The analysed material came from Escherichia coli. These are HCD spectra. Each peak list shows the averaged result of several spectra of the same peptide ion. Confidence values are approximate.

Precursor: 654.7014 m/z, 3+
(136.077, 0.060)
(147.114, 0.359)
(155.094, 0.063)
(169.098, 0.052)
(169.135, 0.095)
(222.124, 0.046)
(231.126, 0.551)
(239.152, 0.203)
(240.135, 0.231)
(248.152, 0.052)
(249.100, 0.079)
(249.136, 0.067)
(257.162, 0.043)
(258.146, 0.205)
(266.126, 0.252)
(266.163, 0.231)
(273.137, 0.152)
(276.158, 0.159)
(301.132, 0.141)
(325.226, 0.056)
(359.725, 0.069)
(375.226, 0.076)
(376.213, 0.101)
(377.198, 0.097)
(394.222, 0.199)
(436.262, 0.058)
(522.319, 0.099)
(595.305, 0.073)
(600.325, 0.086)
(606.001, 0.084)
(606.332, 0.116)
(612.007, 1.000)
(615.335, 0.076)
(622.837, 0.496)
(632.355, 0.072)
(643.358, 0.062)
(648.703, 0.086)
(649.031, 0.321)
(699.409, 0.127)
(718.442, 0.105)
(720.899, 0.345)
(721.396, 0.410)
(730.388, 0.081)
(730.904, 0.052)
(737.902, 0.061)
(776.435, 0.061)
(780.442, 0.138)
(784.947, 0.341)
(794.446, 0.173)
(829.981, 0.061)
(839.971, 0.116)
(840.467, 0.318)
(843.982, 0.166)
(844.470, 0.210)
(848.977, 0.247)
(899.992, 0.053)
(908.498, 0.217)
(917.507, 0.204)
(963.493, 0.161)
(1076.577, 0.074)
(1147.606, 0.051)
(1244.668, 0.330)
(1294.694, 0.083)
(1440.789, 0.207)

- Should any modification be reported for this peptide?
  Reportable modification: yes; a sodium ion in place of a proton on E17.

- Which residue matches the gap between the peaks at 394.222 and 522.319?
  Observed difference: 128.097. Matching residue: lysine (K). Residue mass: 128.095.

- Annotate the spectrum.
  - y1+ +K, 147.114
- y7+, 721.396
- y9+ +NQ, 963.493
- y10+ +L, 1076.577
- y11+ +A, 1147.606
- y12+ +P, 1244.668
- y12++, 622.837
- y14+ +PV, 1440.789
- y14++, 720.899
- y15++ +K, 784.947
- y16++ +Q, 848.977
- y17++ +H, 917.507
- y17+++, 612.007
- b2+ +KH, 266.163
- b3+ +Q, 394.222
- b4+ +K, 522.319
- b6+ +PV, 718.442
- b6++, 359.725
- b17++, 908.498
- y6-H2O+, 606.332
- y15-NH3++, 776.435
- y16-H2O++, 839.971
- y16-NH3++, 840.467
- b2-H2O+, 248.152
- b2-NH3+, 249.136
- b3-H2O+, 376.213
- b3-NH3+, 377.198
- b17-NH3++, 899.992
- p-H2O+++, 648.703
- p-NH3+++, 649.031
- int(PA), 169.098
- int(QK), 257.162
- int(HQ), 266.126
- int(KPV), 325.226

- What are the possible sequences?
  - KHQKPVPALNQPGGIVEK, carrying a sodium ion in place of a proton (+21.982 Da) at an undetermined site (0.99)